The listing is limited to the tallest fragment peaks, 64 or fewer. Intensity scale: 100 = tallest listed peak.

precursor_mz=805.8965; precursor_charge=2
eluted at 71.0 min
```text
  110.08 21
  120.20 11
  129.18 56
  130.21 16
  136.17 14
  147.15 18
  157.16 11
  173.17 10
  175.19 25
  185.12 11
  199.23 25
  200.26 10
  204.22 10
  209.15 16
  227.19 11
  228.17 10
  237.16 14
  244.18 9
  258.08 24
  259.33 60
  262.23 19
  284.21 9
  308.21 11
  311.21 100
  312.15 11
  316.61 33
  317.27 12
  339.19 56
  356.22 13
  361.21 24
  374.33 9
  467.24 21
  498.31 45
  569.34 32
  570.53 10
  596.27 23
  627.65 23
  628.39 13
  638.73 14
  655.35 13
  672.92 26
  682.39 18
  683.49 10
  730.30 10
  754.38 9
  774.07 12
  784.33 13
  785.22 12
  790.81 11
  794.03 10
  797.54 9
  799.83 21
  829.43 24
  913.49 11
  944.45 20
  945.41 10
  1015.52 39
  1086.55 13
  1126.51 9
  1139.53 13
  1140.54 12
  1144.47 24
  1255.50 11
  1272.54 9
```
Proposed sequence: (-18.01)-EAGVQEADFLAHVDK (0.75)
Assignments: y(1) +K 147.15; y(2) +D 262.23; y(3) +V 361.21; y(4) +H 498.31; y(5) +A 569.34; y(6) +L 682.39; y(7) +F 829.43; y(8) +D 944.45; y(9) +A 1015.52; y(10) +E 1144.47; y(11) +Q 1272.54; b(4) 339.19; b(5) +Q 467.24; b(6) +E 596.27; y(1)-H2O 129.18; y(2)-H2O 244.18; a(4) 311.21; a(8) 754.38; imm. H 110.08; imm. F 120.20; y(5) isotope 570.53; y(8) isotope 945.41

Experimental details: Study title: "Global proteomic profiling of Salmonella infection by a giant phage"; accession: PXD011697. Taxon: Salmonella phage SPN3US. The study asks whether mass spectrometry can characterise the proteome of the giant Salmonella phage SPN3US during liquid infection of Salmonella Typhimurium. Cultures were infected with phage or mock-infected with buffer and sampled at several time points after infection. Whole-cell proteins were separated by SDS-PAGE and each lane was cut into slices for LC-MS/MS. Conditions of this sample: material: cells; medium: M9CA medium with glucose. Cleaved with trypsin. Mass spectrometer: Orbitrap Fusion Lumos. Low-resolution MS/MS; allow 0.5 m/z on fragment masses.